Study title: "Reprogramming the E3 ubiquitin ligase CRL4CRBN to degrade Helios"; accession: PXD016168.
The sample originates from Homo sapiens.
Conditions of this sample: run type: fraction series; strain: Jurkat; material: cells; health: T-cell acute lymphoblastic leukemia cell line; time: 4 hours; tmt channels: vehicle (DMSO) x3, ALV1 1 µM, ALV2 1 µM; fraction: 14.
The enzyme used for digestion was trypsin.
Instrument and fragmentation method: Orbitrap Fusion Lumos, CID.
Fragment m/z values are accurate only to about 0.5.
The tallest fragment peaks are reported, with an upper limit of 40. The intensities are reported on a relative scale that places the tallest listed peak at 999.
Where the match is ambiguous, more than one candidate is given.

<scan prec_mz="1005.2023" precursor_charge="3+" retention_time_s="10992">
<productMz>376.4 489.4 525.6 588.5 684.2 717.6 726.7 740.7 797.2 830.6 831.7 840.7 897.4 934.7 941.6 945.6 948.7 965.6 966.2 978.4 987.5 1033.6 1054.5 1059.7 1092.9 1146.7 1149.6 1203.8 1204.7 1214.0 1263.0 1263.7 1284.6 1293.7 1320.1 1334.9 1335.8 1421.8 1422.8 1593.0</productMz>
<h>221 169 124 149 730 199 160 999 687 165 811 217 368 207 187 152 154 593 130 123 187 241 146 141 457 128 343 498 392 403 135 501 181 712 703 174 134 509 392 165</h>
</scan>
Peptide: (+229.16)-AAIVHNVDSDDLISMGSNDIEVLK(+229.16) (confidence 99%)
Molecular formula: C124[13C]8H219N31[15N]2O44S
Theoretical neutral mass: 3012.5843 Da
Intensity explained: 70%
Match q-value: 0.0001
From protein: E3 ubiquitin-protein ligase RNF13 (RNF13, O43567)
Protein's organism: Homo sapiens
Residues whose order the peaks leave open: A1-D8, S9-D11
Matched peaks:
y1+: 376.4
y2+: 489.4
b8++: 525.6
y3+: 588.5
b11++: 684.2
y4+: 717.6
b12++: 740.7
b13++: 797.2
y5+: 830.6
b14-H2O++: 831.7
b14++: 840.7
b7+ or b16++: 934.7
y6+: 945.6
b17++: 978.4
y7+: 1059.7
b19++: 1092.9
y8+: 1146.7
y9+: 1203.8
y9+ isotope: 1204.7
b21++: 1214.0
b22++: 1263.0
b23++: 1320.1
y10+: 1334.9
y10+ isotope: 1335.8
y11+: 1421.8
y11+ isotope: 1422.8
b13+: 1593.0